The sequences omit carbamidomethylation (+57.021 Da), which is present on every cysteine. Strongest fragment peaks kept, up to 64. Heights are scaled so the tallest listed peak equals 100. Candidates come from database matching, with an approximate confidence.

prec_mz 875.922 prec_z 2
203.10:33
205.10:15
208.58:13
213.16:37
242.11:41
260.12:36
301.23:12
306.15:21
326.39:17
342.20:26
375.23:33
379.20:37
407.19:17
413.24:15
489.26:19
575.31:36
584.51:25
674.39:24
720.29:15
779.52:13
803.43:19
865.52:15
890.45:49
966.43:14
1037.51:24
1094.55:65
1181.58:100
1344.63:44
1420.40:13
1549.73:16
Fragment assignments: y2 +K[Lactyl]R = 375.23; y4 +AE = 575.31; y5 +V = 674.39; y6 +E = 803.43; y7 +S = 890.45; y8 +F = 1037.51; y9 +G = 1094.55; y10 +S = 1181.58; y11 +Y = 1344.63; b2 +TT = 203.10; b3 +G = 260.12; b4 +F = 407.19; b3-H2O = 242.11; a4 = 379.20; int(GF) = 205.10; int(TGF) = 306.15
Ranked matches:
* TTGFYSGFSEVAEK[Lactyl]R | very likely
Share of listed intensity explained: 70%
Source protein: AT-rich interactive domain-containing protein 4B (ARID4B, Q4LE39)
Protein positions: 891-905
Taxon: Homo sapiens
Precursor neutral mass: 1749.829 Da
Order not shown by the fragments: A12-E13, K14-R15

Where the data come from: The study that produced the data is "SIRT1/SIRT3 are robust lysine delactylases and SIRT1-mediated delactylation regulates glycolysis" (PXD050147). The sample was prepared from Homo sapiens. The sample: strain: HepG2; material: cells; health: hepatoblastoma; genotype: SIRT1 knockout; extract: lysine lactylation peptide enrichment (pan anti-Kla). Protease for the digest: trypsin. Instrument: Q Exactive HF; fragmentation: HCD.